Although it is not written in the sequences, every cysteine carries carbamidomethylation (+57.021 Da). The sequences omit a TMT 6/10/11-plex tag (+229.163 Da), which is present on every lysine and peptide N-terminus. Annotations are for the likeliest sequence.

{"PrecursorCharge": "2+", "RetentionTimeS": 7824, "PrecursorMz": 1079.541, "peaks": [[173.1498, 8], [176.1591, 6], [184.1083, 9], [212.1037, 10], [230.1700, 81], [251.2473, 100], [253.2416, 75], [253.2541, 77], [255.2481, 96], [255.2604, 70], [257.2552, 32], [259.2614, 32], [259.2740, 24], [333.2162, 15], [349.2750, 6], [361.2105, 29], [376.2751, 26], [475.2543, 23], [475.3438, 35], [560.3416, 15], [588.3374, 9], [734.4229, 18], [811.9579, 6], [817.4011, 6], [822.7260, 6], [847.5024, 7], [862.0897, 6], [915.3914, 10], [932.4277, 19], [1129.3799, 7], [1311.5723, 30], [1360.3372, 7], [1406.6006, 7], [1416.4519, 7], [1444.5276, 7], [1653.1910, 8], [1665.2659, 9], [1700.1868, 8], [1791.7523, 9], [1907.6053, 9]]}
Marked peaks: cleaved tag = 230.1700, y2 = 475.3438, b9 = 1311.5723, b1 = 361.2105, y1 = 376.2751, b2 = 475.2543, b6 = 932.4277, y5 = 734.4229, a3 = 560.3416, a1 = 333.2162, b3 = 588.3374, y6 = 847.5024, b5 = 817.4011
Peptide: MNINDDYTDISGDVK
Confidence: 99%
Also possible: -
Bond coverage: 9 of 14; Protein: VWFD domain-containing protein (MGAL_10B075027, A0A8B6DL53); Position in protein: 30-44; Observed mass: 2157.067 Da; Residues the ladder does not order: N4-D5, Y7-D9, S11-D13

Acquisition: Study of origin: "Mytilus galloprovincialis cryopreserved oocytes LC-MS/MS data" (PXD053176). The sample derives from Mytilus galloprovincialis. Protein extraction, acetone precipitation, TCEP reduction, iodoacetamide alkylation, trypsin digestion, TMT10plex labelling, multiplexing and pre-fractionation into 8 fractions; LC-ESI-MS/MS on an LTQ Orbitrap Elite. Conditions of this sample: material: oocytes; multiplexed conditions: seawater control, DMSO 1.5 M, ethylene glycol 1.5 M, each cryoprotectant with flash freezing or monitored slow freezing; fraction: 3. Digestion was done with trypsin. Spectra were acquired on LTQ Orbitrap Elite.